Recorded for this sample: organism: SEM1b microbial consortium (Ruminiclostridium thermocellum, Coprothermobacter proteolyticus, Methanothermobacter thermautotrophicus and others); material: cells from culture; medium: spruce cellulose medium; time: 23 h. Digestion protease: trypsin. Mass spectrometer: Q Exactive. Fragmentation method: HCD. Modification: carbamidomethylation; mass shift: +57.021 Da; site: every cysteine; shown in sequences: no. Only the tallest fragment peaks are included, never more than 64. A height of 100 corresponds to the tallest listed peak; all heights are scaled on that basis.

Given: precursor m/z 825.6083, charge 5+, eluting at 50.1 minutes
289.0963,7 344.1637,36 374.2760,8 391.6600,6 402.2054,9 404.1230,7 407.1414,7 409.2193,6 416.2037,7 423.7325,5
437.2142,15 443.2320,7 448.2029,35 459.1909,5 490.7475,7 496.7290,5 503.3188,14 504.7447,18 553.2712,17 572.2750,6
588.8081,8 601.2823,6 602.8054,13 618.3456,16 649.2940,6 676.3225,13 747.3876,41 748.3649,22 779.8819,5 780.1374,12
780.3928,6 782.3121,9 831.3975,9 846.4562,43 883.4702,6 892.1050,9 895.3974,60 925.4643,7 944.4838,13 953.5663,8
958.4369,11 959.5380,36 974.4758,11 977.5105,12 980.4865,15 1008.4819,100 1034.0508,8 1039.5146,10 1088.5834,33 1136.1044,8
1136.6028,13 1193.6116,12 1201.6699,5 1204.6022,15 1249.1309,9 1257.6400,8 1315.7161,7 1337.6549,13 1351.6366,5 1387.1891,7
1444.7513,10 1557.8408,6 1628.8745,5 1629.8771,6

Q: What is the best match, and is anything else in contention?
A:
1. IGEHPDVM(ox)LPVM(ox)VCQDGFITSHAIENIELVEDEKVK, 0.99

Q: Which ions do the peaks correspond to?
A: 289.0963 internal-CQ, 344.1637 internal-PVM(ox), 374.2760 y3, 404.1230 internal-CQD, 407.1414 internal-M(ox)VC, 409.2193 a4, 423.7325 y7(2+), 437.2142 b4, 443.2320 internal-PVM(ox)V, 448.2029 b8(2+), 459.1909 internal-PDVM(ox), 503.3188 y4, 504.7447 b9(2+), 553.2712 b10(2+), 572.2750 internal-PDVM(ox)L, 602.8054 b11(2+), 618.3456 y5, 649.2940 b6, 676.3225 b12(2+), 747.3876 y6, 748.3649 b7, 831.3975 b8-CH4SO, 846.4562 y7, 883.4702 y15(2+), 892.1050 y23(3+), 895.3974 b8, 944.4838 b9-CH4SO, 959.5380 y8, 977.5105 y17(2+), 980.4865 a9, 1008.4819 b9, 1034.0508 y18(2+), 1039.5146 y27(3+), 1088.5834 y9, 1136.1044 y20(2+), 1136.6028 y20(2+) isotope, 1193.6116 y21(2+), 1201.6699 y10, 1204.6022 b11, 1249.1309 y22-NH3(2+), 1257.6400 y22(2+), 1315.7161 y11, 1337.6549 y23(2+), 1351.6366 b12, 1387.1891 y24(2+), 1444.7513 y12, 1557.8408 y13, 1628.8745 y14, 1629.8771 y14 isotope